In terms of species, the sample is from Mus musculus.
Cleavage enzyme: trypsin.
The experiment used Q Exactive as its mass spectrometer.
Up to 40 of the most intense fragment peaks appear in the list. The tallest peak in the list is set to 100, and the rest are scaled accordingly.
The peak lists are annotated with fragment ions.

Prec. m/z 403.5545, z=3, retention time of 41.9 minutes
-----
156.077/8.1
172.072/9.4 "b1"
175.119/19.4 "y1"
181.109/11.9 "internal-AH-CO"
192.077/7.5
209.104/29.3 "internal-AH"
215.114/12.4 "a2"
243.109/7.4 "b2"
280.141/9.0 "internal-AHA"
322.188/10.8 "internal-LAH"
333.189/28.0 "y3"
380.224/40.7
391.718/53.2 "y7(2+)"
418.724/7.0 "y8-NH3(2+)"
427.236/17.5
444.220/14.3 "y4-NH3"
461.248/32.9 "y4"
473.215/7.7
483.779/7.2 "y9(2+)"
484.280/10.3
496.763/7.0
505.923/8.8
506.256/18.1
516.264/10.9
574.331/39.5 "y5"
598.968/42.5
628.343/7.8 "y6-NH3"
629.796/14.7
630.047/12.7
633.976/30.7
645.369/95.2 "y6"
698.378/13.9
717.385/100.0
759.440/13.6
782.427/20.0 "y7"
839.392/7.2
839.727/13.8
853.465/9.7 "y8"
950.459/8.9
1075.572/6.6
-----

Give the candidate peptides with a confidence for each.
[Carbamidomethyl]-NALAHALQSAR
ID confidence: 90%
Alternative assignments: none found

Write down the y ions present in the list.
y1, y3, y4, y5, y6, y7, y8 and y9.

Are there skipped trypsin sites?
None.

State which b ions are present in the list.
b1 and b2.

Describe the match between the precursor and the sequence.
-0.4 ppm, based on a calculated m/z of 403.5547.